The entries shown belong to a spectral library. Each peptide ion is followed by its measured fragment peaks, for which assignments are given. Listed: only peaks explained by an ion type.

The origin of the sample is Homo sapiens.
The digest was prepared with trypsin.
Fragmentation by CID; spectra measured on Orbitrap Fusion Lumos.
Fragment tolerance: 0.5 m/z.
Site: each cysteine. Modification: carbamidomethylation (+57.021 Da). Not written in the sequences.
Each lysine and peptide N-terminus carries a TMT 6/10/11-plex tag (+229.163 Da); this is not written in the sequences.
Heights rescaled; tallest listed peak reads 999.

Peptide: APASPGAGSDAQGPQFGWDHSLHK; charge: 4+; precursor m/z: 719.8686
301.2:57 (b1+)
469.4:72 (b3+)
538.4:114 (b4-H2O+)
546.8:192 (y12+++)
556.4:506 (b4+)
557.4:51 (b4+ iso1)
589.4:50 (y13+++)
604.9:102 (y8++)
611.5:46 (b12-H2O++)
613.2:109 (y14+++)
649.0:204 (b13++)
678.5:87 (y9++)
680.5:63 (y16+++)
695.6:50 (y4-H2O+)
699.5:96 (y17+++)
710.7:131 (b6+)
774.6:218 (y20+++)
781.6:120 (b7+)
791.1:446 (y11++)
819.7:999 (y12++)
838.5:48 (b8+)
883.7:171 (y13++)
919.0:110 (y14++)
976.7:147 (y15++)
1020.2:61 (y16++)
1040.6:58 (b10+)
1048.7:107 (y17++)
Confidence in the match: almost certain, 99%

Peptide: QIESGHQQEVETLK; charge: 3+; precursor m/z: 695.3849
376.3:302 (y1+)
441.3:96 (b6++)
489.4:236 (y2+)
505.3:390 (b7++)
569.4:395 (b8++)
590.4:409 (y3+)
593.4:121 (y8-H2O++)
600.4:118 (b3+)
634.0:999 (b9++)
669.4:115 (b4-H2O+)
683.5:634 (b10++)
689.6:86 (precursor-H2O+++)
701.5:84 (y4-H2O+)
719.5:578 (y4+)
720.5:59 (y4+ iso1)
743.1:60 (y11++)
744.5:115 (b5+)
748.0:451 (b11++)
789.4:272 (b12-H2O++)
798.5:173 (b12++ or y12-H2O++)
818.6:362 (y5+)
846.2:175 (b13-H2O++)
881.5:254 (b6+)
929.6:50 (y6-H2O+)
947.7:217 (y6+)
1009.6:79 (b7+)
1075.7:154 (y7+)
Confidence in the match: almost certain, 99%

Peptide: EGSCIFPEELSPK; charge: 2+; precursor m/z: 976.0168
376.2:128 (y1+)
473.4:561 (y2+)
560.4:199 (y3+)
663.3:246 (b4+)
673.5:173 (y4+)
748.4:135 (a5+)
776.4:329 (b5+)
802.5:134 (y5+)
895.5:155 (a6+)
923.5:999 (b6+)
967.3:369 (precursor-H2O++)
1011.6:114 (y7-NH3+)
1028.6:693 (y7+)
1149.6:116 (b8+)
1175.6:395 (y8+)
1278.7:220 (b9+)
1391.8:279 (b10+)
1460.8:141 (b11-H2O+)
1478.8:464 (b11+)
1592.8:122 (y12+)
Confidence in the match: almost certain, 99%

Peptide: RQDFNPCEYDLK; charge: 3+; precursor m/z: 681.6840
315.4:835 (b3++)
376.3:359 (y1+)
446.0:603 (b5++)
489.4:999 (y2+)
490.4:302 (y2+ iso1)
494.5:130 (b6++)
529.0:147 (y6++)
574.6:274 (b7++)
577.6:496 (y7++)
604.5:408 (y3+)
605.4:186 (y3+ iso1)
629.5:159 (b3+)
638.8:350 (b8++)
720.8:283 (b9++)
767.5:517 (y4+)
768.6:297 (y4+ iso1)
777.8:357 (b10++)
834.8:234 (b11++)
873.5:193 (b5-NH3+)
890.5:374 (b5+)
896.6:229 (y5+)
897.5:165 (y5+ iso1)
1153.6:131 (y7+)
1414.7:121 (y9+)
Confidence in the match: almost certain, 99%